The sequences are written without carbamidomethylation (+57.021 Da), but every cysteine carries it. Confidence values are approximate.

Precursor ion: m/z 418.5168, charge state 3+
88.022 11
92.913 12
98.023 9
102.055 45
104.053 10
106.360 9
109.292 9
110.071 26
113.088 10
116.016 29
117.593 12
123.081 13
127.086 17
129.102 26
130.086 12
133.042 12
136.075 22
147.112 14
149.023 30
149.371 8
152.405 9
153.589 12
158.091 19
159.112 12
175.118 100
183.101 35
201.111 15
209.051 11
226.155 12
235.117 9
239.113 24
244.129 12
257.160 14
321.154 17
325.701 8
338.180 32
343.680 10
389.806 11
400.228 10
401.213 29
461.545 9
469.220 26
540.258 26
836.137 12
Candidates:
1. HTVSCEAMYR: very high
Modifications: only the fixed ones
Chemical formula: C51H80N16O17S2
Calculated monoisotopic mass: 1252.5329 Da
Explained intensity: 45%
Backbone bonds with an ion: 5 of 9
Protein: C-methyltransferase (NITMOv2_3502, A0A0K2GGB2)
Taxon: Nitrospira moscoviensis
Precursor neutral mass: 1252.529 Da
Assigned peaks: 175.118 is y1 +R; 469.220 is y3 +MY; 235.117 is y3^2; 540.258 is y4 +A; 239.113 is b2 +HT; 338.180 is b3 +V; 158.091 is y1-NH3; 321.154 is y2-NH3; 102.055 is E immonium; 104.053 is M immonium; 110.071 is H immonium; 133.042 is C(cam) immonium; 136.075 is Y immonium

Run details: Sample: Nitrospira moscoviensis. Sample details: run type: fraction series; strain: M-1; genome: NZ_CP011801.1; material: cells; medium: NOB mineral salts medium with nitrite; setting: membrane bioreactor, steady state; extract: soluble protein fraction, high pH reversed-phase fractionated; fraction: high pH fraction 8. Proteins were proteolysed with trypsin. Mass spectrometer used: Q Exactive.